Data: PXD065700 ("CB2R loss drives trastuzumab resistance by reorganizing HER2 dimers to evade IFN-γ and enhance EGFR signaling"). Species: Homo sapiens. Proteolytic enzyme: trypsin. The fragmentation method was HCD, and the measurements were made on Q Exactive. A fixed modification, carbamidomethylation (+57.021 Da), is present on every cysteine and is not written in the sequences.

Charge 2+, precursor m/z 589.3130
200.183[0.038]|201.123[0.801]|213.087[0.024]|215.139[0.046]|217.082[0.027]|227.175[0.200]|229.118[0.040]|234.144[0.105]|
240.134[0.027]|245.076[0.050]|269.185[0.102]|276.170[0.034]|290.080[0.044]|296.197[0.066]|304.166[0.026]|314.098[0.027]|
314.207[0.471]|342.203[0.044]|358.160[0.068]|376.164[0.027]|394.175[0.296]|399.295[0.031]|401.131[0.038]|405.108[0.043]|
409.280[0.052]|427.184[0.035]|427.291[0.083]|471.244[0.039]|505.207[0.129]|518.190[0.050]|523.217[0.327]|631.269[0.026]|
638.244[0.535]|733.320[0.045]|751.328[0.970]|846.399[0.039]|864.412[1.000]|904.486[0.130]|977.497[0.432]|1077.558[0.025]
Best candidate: SLILLDECSK
Estimated confidence: 99%
Modified residues: only the fixed ones
Molecular formula: C50H88N12O18S
Mass error: +4.6 ppm
Explained intensity: 91%
Cleavages seen: 7 of 9
From protein: FAST kinase domain-containing protein 2, mitochondrial (FASTKD2, Q9NYY8)
Protein positions: 359-368
Observed mass: 1176.611 Da
Order taken from the database: S1-L2, S9-K10
Fragment assignments: 234.14 is y2; 394.18 is y3; 523.22 is y4; 638.24 is y5; 751.33 is y6; 376.16 is y6^2; 864.41 is y7; 977.50 is y8; 201.12 is b2; 314.21 is b3; 427.29 is b4; 505.21 is y4-H2O; 733.32 is y6-H2O; 846.40 is y7-H2O; 296.20 is b3-H2O; 409.28 is b4-H2O; 399.30 is a4; 217.08 is DE-CO internal; 227.18 is LI internal; 229.12 is LD internal; 245.08 is DE internal; 290.08 is EC internal; 342.20 is LLD internal; 358.16 is LDE internal; 405.11 is DEC internal; 471.24 is LLDE internal; 518.19 is LDEC internal